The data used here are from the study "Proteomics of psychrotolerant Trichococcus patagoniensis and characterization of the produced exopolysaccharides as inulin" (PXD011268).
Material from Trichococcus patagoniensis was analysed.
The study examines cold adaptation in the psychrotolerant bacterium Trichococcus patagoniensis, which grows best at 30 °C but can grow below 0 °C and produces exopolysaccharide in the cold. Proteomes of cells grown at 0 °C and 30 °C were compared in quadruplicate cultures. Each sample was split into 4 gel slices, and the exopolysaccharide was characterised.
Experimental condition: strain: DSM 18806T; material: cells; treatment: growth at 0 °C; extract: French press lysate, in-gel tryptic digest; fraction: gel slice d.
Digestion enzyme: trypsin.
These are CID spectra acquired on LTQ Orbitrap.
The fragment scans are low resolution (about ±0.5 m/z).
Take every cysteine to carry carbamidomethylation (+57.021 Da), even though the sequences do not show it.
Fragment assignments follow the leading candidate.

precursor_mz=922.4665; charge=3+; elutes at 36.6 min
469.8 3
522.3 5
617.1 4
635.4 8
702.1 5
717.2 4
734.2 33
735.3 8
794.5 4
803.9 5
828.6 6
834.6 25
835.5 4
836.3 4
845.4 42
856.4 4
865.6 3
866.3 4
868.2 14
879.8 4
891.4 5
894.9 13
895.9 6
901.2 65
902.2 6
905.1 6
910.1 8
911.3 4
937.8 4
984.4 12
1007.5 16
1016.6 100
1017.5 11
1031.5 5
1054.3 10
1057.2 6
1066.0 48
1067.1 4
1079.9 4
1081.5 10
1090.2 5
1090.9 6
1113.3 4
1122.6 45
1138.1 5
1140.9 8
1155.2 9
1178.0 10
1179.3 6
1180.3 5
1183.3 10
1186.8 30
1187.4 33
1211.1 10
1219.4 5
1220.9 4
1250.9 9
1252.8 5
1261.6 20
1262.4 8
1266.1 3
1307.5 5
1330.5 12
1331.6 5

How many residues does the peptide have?
Residues: 23.

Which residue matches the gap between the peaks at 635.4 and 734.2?
Between the peaks lies a gap of 98.8, matching valine (V), for which the residue mass is 99.1.

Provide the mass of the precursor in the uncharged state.
By the relation M = (m/z − 1.00728) × 3, M is 2764.378 Da.

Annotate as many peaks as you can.
891.4 = y(8) | 1054.3 = y(9) | 1183.3 = y(10) | 1330.5 = y(11) | 1016.6 = y(17)++ | 1066.0 = y(18)++ | 1122.6 = y(19)++ | 1187.4 = y(20)++ | 1250.9 = y(21)++ | 834.6 = y(21)+++ | 635.4 = b(5) | 734.2 = b(6) | 1031.5 = b(9) | 1307.5 = b(11) | 856.4 = b(14)++ | 937.8 = b(15)++ | 1081.5 = b(18)++ | 1211.1 = b(20)++ | 1261.6 = b(21)++ | 1007.5 = y(17)-H2O++ | 1178.0 = y(20)-H2O++ | 868.2 = y(22)+++ or y(14)++ | 735.3 = b(6) 13C | 1331.6 = y(11) 13C

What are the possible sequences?
YTKEIVPSLM[Oxidation]EKFEYSSIMQTPK, 99%

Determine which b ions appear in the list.
b5, b6, b9, b11, b14, b15, b18, b20 and b21.

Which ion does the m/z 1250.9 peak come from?
m/z 1250.9, ion y(21)++, the last 21 residues (KEIVPSLMEKFEYSSIMQTPK), charge 2+.

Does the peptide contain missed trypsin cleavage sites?
2: after K3 and K12.